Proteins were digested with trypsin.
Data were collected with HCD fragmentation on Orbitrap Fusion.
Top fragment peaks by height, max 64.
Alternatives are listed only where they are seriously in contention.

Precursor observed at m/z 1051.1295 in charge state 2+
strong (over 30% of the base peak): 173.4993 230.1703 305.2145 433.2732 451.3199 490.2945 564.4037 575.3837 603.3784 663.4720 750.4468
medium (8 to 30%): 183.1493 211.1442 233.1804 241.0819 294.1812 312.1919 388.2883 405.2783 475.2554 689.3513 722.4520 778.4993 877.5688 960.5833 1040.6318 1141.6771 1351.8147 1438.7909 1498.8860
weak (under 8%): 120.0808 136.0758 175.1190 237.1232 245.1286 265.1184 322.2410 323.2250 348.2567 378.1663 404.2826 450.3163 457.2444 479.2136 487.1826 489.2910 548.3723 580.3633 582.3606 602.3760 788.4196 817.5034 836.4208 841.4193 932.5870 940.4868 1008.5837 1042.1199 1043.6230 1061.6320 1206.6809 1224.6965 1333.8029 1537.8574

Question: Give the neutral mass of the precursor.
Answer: 2100.244 Da, i.e. (m/z − 1.00728) × 2.

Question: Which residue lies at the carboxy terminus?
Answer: Lysine, K.

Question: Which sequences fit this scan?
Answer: [TMTpro]-QGIFPITYVDVLK[TMTpro]
ID confidence: secure, 99%

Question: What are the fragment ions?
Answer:
m/z 120.0808: immonium F
m/z 136.0758: immonium Y
m/z 183.1493: int PI-CO
m/z 211.1442: int PI
m/z 237.1232: int TY-CO
m/z 245.1286: int FP
m/z 265.1184: int TY
m/z 294.1812: int PIT-H2O
m/z 305.2145: whole tag
m/z 312.1919: int PIT
m/z 378.1663: int YVD
m/z 405.2783: a1
m/z 433.2732: b1
m/z 451.3199: y1
m/z 475.2554: int PITY
m/z 479.2136: int TYVD
m/z 490.2945: b2
m/z 564.4037: y2
m/z 575.3837: a3
m/z 603.3784: b3
m/z 663.4720: y3
m/z 689.3513: int PITYVD
m/z 722.4520: a4
m/z 750.4468: b4
m/z 778.4993: y4
m/z 877.5688: y5
m/z 932.5870: a6
m/z 960.5833: b6
m/z 1040.6318: y6
m/z 1042.1199: prec-H2O 2+
m/z 1043.6230: b7-H2O
m/z 1061.6320: b7
m/z 1141.6771: y7
m/z 1206.6809: b8-H2O
m/z 1224.6965: b8
m/z 1333.8029: y9-H2O
m/z 1351.8147: y9
m/z 1438.7909: b10
m/z 1498.8860: y10
m/z 1537.8574: b11

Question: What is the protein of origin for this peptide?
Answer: RCG57450 (rCG_57450, A6JH59), residues 565 to 577; number of other genes with the same peptide: 1.

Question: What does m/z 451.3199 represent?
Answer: mz=451.3199; ion=y1; description=the last residue (K), charge 1+